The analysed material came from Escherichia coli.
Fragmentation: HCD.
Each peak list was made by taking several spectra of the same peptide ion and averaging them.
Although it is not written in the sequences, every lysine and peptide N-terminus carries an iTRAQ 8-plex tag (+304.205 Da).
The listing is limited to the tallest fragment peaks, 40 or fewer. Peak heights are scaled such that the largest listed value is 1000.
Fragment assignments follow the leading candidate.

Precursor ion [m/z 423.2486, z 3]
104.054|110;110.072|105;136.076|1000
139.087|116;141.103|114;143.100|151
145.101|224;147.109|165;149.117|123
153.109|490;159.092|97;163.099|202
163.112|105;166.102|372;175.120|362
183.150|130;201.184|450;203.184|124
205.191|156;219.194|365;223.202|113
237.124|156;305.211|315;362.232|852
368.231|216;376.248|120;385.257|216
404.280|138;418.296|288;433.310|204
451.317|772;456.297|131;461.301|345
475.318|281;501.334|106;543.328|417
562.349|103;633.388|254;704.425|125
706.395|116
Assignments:
* 136.08 = Y immonium
* 175.12 = y1
* 305.21 = whole tag
* 362.23 = b1
* 368.23 = y3-NH3
* 385.26 = y3
* 433.31 = a2
* 456.30 = y4
* 461.30 = b2
* 543.33 = y5
* 562.35 = b3
* 706.40 = y6
Call: GVTYSAPLR (prob. 0.99)
Monoisotopic mass: 1266.7239 Da; Share of listed intensity explained: 42%; Residues whose order the peaks leave open: P7-L8